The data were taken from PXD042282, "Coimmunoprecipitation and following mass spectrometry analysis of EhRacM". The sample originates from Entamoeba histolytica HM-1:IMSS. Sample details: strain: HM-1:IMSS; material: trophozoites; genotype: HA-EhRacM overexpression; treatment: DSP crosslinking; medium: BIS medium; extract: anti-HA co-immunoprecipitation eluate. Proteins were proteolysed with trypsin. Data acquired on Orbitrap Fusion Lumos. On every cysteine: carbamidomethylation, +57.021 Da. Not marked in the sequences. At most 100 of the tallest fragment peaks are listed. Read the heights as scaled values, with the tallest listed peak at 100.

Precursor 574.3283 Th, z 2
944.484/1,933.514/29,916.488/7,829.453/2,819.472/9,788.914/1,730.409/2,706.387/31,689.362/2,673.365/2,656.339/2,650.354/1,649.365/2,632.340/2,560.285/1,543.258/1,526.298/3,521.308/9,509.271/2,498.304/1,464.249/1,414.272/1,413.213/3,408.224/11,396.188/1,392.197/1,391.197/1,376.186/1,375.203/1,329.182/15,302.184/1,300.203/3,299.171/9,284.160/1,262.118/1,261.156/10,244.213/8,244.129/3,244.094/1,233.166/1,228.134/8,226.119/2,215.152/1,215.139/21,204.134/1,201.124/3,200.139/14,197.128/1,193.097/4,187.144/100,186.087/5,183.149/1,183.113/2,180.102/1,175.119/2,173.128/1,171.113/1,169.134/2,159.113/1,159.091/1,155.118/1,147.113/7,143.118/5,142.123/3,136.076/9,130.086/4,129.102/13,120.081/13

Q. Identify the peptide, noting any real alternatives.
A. TINIGQLFNK
How sure: almost certain

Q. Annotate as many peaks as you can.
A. 147.11: y1; 261.16: y2; 408.22: y3; 521.31: y4; 649.37: y5; 706.39: y6; 819.47: y7; 933.51: y8; 215.14: b2; 329.18: b3; 129.10: y1-H2O; 130.09: y1-NH3; 244.13: y2-NH3; 391.20: y3-NH3; 632.34: y5-NH3; 689.36: y6-NH3; 916.49: y8-NH3; 197.13: b2-H2O; 187.14: a2; 143.12: internal IG-CO; 171.11: internal IG; 186.09: internal GQ; 200.14: internal IN-CO; 228.13: internal IN; 262.12: internal FN; 299.17: internal IGQ; 375.20: internal LFN; 413.21: internal NIGQ; 120.08: imm F